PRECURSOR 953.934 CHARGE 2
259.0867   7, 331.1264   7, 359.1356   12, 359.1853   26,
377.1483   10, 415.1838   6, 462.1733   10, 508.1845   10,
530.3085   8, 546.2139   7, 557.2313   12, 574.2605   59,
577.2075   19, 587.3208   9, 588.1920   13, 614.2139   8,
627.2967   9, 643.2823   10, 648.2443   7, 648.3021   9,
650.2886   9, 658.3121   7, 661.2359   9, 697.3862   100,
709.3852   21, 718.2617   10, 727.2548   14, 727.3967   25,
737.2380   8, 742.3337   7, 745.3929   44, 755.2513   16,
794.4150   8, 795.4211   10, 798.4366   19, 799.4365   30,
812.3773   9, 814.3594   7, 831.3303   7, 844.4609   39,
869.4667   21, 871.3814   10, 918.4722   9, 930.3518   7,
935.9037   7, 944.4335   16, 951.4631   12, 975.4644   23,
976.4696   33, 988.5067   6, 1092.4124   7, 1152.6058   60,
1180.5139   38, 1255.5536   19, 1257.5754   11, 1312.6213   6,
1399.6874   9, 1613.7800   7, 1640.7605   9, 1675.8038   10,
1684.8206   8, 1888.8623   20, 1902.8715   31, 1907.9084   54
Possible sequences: {"GSMTMSC[+57.0215]PWATPQLPDK": "probable, 90%"}
Modified residues: carbamidomethylation on C7; Molecular formula: C81H127N21O26S3; Theoretical neutral mass: 1905.8423 Da; Explained intensity: 29%; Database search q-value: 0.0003; Source protein: Monofunctional C1-tetrahydrofolate synthase, mitochondrial (Mthfd1l, Q3V3R1); Location: 243-259; Taxon: Mus musculus; Observed mass: 1905.853 Da
Peaks accounted for: [(697.3862, "y6"), (1152.6058, "y10"), (869.4667, "y8"), (577.2075, "b6-H2O"), (798.4366, "y7"), (755.2513, "b7"), (727.2548, "a7"), (359.1356, "b4-H2O"), (377.1483, "b4"), (508.1845, "b5"), (648.3021, "y11-NH3++"), (1399.6874, "y12"), (737.2380, "b7-H2O"), (1312.6213, "y11")]

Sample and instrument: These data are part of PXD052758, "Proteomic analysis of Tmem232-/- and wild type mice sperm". The analysed material came from Mus musculus. Sample conditions: material: sperm from caudal epididymis; time: 8 weeks old; multiplexed genotypes: Tmem232 knockout and wild type. The proteins had been digested by trypsin. The instrument was timsTOF Pro. Processing: isotope clusters collapsed and converted to charge 1; other peaks left as measured.